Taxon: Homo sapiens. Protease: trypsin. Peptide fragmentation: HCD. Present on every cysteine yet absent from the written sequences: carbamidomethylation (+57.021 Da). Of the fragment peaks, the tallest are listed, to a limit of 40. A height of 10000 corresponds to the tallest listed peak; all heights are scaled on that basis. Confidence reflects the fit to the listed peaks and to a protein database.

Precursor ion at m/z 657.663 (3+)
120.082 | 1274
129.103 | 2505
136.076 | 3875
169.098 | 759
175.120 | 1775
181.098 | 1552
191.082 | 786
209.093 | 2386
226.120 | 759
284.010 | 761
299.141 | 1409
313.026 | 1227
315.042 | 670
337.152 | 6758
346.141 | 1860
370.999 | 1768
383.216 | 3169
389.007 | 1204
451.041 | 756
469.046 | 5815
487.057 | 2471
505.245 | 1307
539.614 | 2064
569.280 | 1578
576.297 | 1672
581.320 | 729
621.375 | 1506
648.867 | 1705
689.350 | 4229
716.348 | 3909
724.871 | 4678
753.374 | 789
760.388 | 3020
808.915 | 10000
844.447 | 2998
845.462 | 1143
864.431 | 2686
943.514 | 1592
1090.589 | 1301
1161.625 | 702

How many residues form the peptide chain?
18 residues in total.

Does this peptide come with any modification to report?
The answer is no.

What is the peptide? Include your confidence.
EPQPAASEAFVKFADAHR [confident, 99%]

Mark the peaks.
120.082 imm. F; 169.098 internal-PA; 175.120 y1; 209.093 b2-H2O; 226.120 internal-PQ; 337.152 b3-H2O; 383.216 y3; 505.245 b5-H2O; 539.614 y15(3+); 569.280 y5; 581.320 y10(2+); 689.350 y12(2+); 716.348 y6; 724.871 y13(2+); 760.388 y14(2+); 808.915 y15(2+); 844.447 y7; 864.431 y16-NH3(2+); 943.514 y8; 1090.589 y9; 1161.625 y10